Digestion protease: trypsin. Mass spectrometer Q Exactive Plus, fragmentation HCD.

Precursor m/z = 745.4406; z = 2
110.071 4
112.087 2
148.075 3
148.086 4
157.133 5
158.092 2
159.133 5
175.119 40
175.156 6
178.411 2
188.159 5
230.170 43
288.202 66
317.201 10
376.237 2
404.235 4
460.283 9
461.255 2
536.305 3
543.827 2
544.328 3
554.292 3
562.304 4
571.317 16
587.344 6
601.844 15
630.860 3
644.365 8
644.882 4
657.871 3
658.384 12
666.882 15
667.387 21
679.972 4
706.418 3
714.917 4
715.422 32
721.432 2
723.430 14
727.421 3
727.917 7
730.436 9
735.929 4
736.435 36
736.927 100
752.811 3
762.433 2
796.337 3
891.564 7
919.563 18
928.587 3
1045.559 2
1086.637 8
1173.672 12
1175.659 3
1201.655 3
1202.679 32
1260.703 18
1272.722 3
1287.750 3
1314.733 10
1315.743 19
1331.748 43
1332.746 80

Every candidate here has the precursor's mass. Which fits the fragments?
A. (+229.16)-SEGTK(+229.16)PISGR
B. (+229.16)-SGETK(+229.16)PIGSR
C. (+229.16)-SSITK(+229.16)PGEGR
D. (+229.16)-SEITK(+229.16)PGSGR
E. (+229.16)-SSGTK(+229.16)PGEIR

Selected: E, (+229.16)-SSGTK(+229.16)PGEIR.

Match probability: 99%
Identified fragments:
| m/z | ion |
|---|---|
| 112.087 | Imm-R-NH3 |
| 158.092 | y1-NH3 |
| 175.119 | y1 |
| 230.170 | intact tag |
| 288.202 | y2 |
| 317.201 | b1 |
| 376.237 | a2 |
| 404.235 | b2 |
| 460.283 | b5^2 |
| 461.255 | b3 |
| 543.827 | y8^2 |
| 544.328 | y8^2 M+1 |
| 554.292 | y5-NH3 |
| 562.304 | b4 |
| 571.317 | y5 |
| 587.344 | y9^2 |
| 601.844 | b8^2 |
| 658.384 | b9^2 |
| 736.435 | prec-H2O^2 |
| 736.927 | prec-NH3^2 |
| 891.564 | a5 |
| 919.563 | b5 |
| 928.587 | y6 |
| 1086.637 | y8 |
| 1173.672 | y9 |
| 1202.679 | b8 |
| 1315.743 | b9 |